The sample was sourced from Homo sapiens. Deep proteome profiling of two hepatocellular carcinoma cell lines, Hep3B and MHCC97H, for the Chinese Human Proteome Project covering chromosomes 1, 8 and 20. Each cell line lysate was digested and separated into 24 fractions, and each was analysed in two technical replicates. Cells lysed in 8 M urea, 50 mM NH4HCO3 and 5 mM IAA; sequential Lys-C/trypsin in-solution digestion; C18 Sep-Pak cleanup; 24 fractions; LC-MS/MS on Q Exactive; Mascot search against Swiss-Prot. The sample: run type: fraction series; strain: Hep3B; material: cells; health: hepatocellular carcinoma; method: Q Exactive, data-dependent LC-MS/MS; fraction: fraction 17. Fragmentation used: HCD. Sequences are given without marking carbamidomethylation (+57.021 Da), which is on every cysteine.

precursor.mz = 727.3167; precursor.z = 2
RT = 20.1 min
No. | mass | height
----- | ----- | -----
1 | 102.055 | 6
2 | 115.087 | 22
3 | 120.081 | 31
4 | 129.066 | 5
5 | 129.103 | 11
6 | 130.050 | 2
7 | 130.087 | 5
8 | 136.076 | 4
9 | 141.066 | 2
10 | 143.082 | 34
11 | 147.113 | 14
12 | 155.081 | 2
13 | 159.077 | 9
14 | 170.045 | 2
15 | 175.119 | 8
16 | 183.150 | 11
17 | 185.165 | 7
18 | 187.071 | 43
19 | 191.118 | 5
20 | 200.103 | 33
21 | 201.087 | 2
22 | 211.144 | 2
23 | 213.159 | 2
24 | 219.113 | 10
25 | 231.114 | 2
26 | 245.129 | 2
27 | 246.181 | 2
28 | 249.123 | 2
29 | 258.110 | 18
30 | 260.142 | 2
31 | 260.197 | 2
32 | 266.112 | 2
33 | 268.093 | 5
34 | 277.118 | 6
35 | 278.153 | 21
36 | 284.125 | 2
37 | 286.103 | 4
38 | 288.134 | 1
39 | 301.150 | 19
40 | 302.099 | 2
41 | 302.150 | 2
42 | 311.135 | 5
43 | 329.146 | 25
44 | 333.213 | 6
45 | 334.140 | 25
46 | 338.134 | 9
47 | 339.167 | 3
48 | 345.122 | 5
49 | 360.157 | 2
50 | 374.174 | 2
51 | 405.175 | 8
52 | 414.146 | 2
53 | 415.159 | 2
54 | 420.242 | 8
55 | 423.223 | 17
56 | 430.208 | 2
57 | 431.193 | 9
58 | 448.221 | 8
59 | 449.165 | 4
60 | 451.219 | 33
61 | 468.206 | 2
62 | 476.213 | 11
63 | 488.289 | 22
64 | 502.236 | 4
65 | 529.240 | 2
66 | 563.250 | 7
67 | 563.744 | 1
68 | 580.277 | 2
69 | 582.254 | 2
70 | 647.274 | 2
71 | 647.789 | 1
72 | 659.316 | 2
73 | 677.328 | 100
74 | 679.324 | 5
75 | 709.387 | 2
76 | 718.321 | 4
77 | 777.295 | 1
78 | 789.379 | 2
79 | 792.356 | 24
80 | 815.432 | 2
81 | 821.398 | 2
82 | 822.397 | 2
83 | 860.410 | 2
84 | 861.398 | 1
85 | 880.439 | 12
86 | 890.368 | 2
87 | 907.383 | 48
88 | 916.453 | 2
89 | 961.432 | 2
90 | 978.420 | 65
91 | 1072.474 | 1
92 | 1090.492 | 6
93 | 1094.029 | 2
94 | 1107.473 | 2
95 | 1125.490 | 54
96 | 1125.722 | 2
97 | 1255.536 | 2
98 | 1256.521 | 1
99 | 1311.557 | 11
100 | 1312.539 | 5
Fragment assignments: [(102.055, "immonium E"), (115.087, "a2"), (120.081, "immonium F"), (129.066, "internal AG"), (129.103, "y1-H2O"), (130.087, "y1-NH3"), (143.082, "b2"), (147.113, "y1"), (159.077, "internal GE-CO"), (187.071, "internal GE"), (191.118, "internal FA-CO"), (200.103, "b3"), (219.113, "internal FA"), (246.181, "y2"), (249.123, "internal EF-CO"), (258.110, "internal AGE"), (277.118, "internal EF"), (301.150, "a4"), (302.099, "internal ADD"), (311.135, "b4-H2O"), (329.146, "b4"), (333.213, "y3"), (334.140, "internal GEF"), (345.122, "internal PCS"), (405.175, "internal AGEF"), (420.242, "y4"), (448.221, "a5"), (449.165, "internal FADD"), (476.213, "b5"), (529.240, "b6-H2O"), (563.250, "y10++"), (580.277, "y5"), (647.274, "y12-H2O++"), (659.316, "y6-H2O"), (677.328, "y6"), (792.356, "y7"), (907.383, "y8"), (978.420, "y9"), (1107.473, "y10-H2O"), (1125.490, "y10"), (1311.557, "y12")]
Hits:
1. AAGEFADDPCSSVK (99%)
Explained intensity: 73%
Species: Homo sapiens